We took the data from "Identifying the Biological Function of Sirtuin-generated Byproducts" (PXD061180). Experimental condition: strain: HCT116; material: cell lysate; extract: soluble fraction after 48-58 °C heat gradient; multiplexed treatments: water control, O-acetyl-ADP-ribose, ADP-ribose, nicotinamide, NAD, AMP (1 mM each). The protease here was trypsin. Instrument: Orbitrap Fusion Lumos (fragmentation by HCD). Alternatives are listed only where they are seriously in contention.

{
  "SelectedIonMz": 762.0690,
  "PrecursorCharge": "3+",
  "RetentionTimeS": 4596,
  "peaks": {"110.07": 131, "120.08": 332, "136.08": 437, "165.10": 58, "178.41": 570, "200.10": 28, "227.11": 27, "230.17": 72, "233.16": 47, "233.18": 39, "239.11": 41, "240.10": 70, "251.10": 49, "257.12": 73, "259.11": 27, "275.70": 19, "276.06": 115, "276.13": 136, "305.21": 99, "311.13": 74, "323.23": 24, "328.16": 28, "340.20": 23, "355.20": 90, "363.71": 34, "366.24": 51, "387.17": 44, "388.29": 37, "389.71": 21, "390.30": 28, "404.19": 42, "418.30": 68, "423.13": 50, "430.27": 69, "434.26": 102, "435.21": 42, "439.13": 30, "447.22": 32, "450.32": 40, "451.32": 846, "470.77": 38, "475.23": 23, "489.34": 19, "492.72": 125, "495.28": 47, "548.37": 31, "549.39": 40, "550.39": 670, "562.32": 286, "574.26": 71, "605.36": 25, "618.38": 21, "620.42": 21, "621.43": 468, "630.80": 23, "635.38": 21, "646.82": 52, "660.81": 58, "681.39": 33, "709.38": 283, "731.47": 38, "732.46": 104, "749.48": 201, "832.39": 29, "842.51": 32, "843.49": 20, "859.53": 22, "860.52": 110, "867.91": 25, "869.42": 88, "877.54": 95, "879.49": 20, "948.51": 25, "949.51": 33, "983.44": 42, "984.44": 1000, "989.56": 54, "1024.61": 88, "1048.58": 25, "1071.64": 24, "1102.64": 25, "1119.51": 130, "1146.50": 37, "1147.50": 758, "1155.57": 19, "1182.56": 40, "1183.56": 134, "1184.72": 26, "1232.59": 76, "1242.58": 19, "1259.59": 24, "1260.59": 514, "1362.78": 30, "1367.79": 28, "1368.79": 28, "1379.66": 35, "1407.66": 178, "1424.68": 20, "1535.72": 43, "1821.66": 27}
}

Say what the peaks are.
immonium F 120.08
immonium Y 136.08
int. QA 200.10
int. QQ 257.12
y2^2+ 275.70
int. C(+57.02)D 276.06
int. QF 276.13
tag ion 305.21
int. QQA 328.16
int. FQQ 404.19
int. FC(+57.02)D 423.13
b1 434.26
int. C(+57.02)DY 439.13
y1 451.32
int. FQQA 475.23
y2 550.39
b2 562.32
y3 621.43
a3 681.39
b3 709.38
y4-H2O 731.47
y4-NH3 732.46
y4 749.48
y5-NH3 860.52
b4 869.42
y5 877.54
b5 984.44
y6 1024.61
a6 1119.51
b6 1147.50
a7 1232.59
b7-H2O 1242.58
b7 1260.59
a8 1379.66
b8 1407.66
b9 1535.72

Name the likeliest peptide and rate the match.
(+304.21)-EQFC(+57.02)DYLFQQAVK(+304.21)
Match confidence: very strong, 99%
Lower-ranked matches: none found

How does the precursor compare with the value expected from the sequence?
The calculated m/z is 762.0691, so the error is -0.1 ppm.